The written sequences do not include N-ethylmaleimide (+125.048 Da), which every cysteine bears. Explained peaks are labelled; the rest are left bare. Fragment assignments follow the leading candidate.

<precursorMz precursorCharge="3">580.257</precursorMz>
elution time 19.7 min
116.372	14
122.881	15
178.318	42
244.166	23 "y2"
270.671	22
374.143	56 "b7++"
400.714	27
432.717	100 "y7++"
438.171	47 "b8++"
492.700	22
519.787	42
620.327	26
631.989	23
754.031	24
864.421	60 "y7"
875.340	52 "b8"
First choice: HGHNEGDQPM[+15.9949]FTQPK
Certainty: tentative
Measured neutral mass: 1737.749 Da

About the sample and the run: The study covers Yarrowia lipolytica and Rhodotorula toruloides. Conditions of this sample: strain: IFO0880; material: cells; method: label-free data-dependent acquisition, Orbitrap Fusion Lumos. Peptides were produced with trypsin as the protease. For these spectra the fragmentation method was HCD.